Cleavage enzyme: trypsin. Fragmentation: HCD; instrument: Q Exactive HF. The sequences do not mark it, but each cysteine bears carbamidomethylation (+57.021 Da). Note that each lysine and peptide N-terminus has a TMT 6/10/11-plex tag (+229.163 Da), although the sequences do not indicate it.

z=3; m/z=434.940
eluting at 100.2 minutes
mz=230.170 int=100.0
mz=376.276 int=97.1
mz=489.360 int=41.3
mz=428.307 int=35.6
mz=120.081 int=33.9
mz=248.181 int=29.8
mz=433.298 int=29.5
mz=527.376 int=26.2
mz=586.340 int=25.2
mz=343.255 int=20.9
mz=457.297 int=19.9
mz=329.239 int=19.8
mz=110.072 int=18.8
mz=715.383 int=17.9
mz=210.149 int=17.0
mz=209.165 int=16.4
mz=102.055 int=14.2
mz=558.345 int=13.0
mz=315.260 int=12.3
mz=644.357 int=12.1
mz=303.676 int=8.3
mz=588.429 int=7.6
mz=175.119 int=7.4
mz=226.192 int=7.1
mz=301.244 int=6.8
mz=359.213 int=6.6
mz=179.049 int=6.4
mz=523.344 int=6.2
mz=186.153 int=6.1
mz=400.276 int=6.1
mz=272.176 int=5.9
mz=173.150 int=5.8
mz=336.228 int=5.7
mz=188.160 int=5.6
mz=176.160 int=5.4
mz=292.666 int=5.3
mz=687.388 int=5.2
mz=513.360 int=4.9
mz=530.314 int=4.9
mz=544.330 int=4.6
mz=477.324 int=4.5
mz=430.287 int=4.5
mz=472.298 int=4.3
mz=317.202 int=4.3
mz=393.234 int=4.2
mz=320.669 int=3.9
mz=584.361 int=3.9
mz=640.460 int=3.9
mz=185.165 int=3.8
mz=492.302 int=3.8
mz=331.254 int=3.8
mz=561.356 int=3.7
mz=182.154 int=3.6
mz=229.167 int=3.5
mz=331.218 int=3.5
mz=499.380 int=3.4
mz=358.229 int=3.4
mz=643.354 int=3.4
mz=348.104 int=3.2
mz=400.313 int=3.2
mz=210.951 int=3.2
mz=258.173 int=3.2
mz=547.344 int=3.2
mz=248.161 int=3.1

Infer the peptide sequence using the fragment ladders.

The 3+ precursor at m/z 434.940 corresponds to a neutral mass of 1301.798 Da.

Starting from water plus a proton (19.018), the y series reads from the C-terminus:
y1 376.276: +357.258 = K(+229.16)
y2 489.360: +113.084 = L/I
y3 588.429: +99.069 = V
Gap between the last y ion and the whole peptide (MH+): 714.38 = a stretch of undetermined residues

Reading the b ions from the N-terminus, with a proton (1.007) as the start:
b1 343.255: +342.248 = L/I with the terminal +229.16
b2 457.297: +114.042 = N
b3 586.340: +129.043 = E
b4 715.383: +129.043 = E
Subtract the last b ion from the whole peptide (MH+, less water): 569.41 = a stretch of undetermined residues

INEEVIK matches; calculated mass 1301.796 Da. The masses do not tell L from I, so that choice is not read from the ladders.

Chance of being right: 0.98
Identified fragments: 102.055 immonium E | 230.170 tag ion | 315.260 a1+ | 343.255 b1+ | 376.276 y1+ | 457.297 b2+ | 489.360 y2+ | 558.345 a3+ | 586.340 b3+ | 588.429 y3+ | 687.388 a4+ | 715.383 b4+